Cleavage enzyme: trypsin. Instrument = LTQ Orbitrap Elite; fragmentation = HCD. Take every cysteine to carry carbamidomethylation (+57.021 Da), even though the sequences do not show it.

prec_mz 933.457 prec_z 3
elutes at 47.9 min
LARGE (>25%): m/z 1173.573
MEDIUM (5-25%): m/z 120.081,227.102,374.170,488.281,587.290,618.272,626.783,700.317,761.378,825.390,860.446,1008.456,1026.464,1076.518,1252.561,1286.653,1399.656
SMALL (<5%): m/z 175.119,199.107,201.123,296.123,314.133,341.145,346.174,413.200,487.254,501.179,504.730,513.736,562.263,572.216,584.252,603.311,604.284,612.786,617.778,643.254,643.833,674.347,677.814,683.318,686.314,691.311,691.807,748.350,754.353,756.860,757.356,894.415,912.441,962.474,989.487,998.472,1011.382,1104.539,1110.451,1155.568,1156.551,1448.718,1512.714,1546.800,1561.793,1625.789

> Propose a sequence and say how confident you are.
#1 DIAM(+15.99)HVAASNPEFLLPSEVSADAIER, probability 99%

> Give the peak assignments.
120.081: immonium F
175.119: y1
199.107: internal PE-CO
201.123: a2
227.102: internal PE
296.123: internal PSE-H2O
314.133: internal PSE
341.145: internal NPE
374.170: internal PEF
413.200: b8++
487.254: internal PEFL
488.281: y4
504.730: b10-H2O++
513.736: b10++
562.263: b11++
584.252: b5
587.290: y11++
603.311: y5
617.778: b12-H2O++
618.272: b12-NH3++
626.783: b12++
643.833: y12++
674.347: y6
683.318: b6
691.311: b13-H2O++
691.807: b13-NH3++
700.317: b13++
748.350: b14-NH3++
754.353: b7
756.860: b14++
757.356: b14++ M+1
761.378: y7
825.390: b8
860.446: y8
894.415: b9-H2O
962.474: b10-CH4SO
989.487: y9
998.472: a10
1008.456: b10-H2O
1026.464: b10
1076.518: y10
1155.568: y11-H2O
1156.551: y11-NH3
1173.573: y11
1252.561: b12
1286.653: y12
1448.718: b14-CH4SO
1512.714: b14
1546.800: y14
1561.793: b15-CH4SO
1625.789: b15

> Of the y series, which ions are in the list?
y1, y4, y5, y6, y7, y8, y9, y10, y11, y12 and y14.

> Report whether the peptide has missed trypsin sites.
No missed sites.